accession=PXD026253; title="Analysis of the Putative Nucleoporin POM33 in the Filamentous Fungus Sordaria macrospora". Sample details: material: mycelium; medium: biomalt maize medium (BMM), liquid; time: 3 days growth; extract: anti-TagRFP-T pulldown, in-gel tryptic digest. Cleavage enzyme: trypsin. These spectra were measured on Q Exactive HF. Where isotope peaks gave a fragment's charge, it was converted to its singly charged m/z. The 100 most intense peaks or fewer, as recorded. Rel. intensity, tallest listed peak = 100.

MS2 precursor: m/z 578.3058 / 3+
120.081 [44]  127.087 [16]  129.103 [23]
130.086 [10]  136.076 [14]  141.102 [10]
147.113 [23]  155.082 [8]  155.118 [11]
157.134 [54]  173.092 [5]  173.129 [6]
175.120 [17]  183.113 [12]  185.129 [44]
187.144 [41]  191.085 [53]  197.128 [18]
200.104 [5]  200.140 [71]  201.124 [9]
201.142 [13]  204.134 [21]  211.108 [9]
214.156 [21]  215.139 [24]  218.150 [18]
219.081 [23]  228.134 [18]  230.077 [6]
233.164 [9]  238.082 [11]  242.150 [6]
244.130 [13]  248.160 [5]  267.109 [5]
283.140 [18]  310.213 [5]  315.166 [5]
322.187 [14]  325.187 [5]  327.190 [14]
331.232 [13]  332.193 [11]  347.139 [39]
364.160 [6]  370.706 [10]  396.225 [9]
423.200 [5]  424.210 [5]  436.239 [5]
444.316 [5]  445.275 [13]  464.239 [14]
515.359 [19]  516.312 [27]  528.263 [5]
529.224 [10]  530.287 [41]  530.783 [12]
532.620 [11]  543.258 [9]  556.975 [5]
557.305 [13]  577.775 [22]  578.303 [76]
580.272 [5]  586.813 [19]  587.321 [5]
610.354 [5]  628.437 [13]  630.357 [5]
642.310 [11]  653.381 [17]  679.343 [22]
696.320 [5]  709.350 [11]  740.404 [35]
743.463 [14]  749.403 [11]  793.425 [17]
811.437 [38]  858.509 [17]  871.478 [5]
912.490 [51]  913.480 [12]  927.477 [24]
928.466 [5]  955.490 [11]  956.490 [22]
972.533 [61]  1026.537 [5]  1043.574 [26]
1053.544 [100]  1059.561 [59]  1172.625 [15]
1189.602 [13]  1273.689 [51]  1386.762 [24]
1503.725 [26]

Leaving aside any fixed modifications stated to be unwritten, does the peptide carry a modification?
Yes, the peptide bears oxidation on M1.

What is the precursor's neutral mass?
(m/z − 1.00728) × 3 = 1731.896 Da.

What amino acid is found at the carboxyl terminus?
It is lysine (K).

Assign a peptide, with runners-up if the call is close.
M[+15.9949]AQITIFTASHALQGK
Match confidence: high, 99%

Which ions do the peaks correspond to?
y1 at 147.113, y2 at 204.134, y3 at 332.193, y4 at 445.275, y5 at 516.312, y6 at 653.381, y6^2 at 327.190, y7 at 740.404, y7^2 at 370.706, y8 at 811.437, y9 at 912.490, y10 at 1059.561, y10^2 at 530.287, y11 at 1172.625, y11^2 at 586.813, y12 at 1273.689, y13 at 1386.762, y15^2 at 793.425, b2 at 219.081, b3 at 347.139, y1-H2O at 129.103, y1-NH3 at 130.086, y3-NH3 at 315.166, y14-NH3^2 at 749.403, b2-CH4SO at 155.082, b3-CH4SO at 283.140, b4-CH4SO at 396.225, b5-H2O at 543.258, b6-CH4SO at 610.354, a2 at 191.085, p-CH4SO^3 at 556.975, p^3 at 578.303, HAL internal at 322.187, immonium F at 120.081, y11^2+i at 587.321

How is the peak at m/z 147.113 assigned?
For m/z 147.113, the assignment is y1: the last residue (K), charge 1+.

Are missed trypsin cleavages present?
No missed cleavages.